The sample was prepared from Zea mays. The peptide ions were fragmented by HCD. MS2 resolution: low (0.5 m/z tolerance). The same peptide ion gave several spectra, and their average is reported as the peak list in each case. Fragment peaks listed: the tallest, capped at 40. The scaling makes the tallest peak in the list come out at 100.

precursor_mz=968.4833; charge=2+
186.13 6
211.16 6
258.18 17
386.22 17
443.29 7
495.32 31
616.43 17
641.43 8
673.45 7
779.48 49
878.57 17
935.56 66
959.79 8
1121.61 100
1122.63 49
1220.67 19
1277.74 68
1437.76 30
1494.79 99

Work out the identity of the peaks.
616.43 y6 | 779.48 y7 +Y | 878.57 y8 +V | 935.56 y9 +G | 1121.61 y11 +DA | 1220.67 y12 +V | 1277.74 y13 +G | 1437.76 y14 +C[+57.0215] | 1494.79 y15 +G | 258.18 b3 +ISG | 641.43 b7-H2O | 959.79 prec-H2O(2+) | 1122.63 y11 iso1

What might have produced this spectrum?
- ISGALGC[+57.0215]GVDAGVYDGVVAR (0.99)